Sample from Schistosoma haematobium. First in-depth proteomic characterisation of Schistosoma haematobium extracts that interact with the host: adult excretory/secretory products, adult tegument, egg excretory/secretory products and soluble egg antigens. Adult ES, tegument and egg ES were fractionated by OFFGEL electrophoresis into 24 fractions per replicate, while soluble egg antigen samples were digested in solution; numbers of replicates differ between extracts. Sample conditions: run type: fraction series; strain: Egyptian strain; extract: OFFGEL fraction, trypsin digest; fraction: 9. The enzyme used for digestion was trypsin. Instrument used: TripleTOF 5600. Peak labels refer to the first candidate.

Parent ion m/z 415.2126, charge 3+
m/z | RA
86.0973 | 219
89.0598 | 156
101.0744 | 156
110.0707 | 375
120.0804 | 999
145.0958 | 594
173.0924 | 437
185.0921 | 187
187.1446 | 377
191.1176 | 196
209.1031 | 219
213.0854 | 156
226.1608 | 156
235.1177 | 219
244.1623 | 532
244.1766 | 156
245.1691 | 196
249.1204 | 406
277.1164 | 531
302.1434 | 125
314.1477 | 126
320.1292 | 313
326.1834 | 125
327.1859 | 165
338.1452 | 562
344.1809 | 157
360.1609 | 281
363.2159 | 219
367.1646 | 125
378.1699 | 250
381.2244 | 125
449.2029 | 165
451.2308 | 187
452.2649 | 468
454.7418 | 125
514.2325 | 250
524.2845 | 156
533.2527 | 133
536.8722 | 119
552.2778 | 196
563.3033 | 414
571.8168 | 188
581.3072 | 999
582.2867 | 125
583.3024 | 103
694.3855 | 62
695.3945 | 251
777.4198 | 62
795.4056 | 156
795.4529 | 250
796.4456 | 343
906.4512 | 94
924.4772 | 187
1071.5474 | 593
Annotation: F immonium 120.0804; y5+ 581.3072; a2+ 145.0958; y9+ 1071.5474; int EAH 338.1452; y2+ 244.1623; int FE 277.1164; y4+ 452.2649; b2+ 173.0924; y5-H2O+ 563.3033; H immonium 110.0707; L/I immonium 86.0973; int AH 209.1031; int HP 235.1177; y3-H2O+ 363.2159; y3++ 191.1176; int IEAH 451.2308; y8+ 924.4772; b4+ 449.2029; int ETI 344.1809; y3+ 381.2244; y8-H2O+ 906.4512; y6+ 694.3855; y7-H2O+ 777.4198
First choice: TAFETIEAHPK
Confidence: 99%
Mods: none
Calculated mass: 1242.6245 Da
Precursor mass error: -6.8 ppm
Explained intensity: 60%
Backbone bonds with an ion: 8 of 10
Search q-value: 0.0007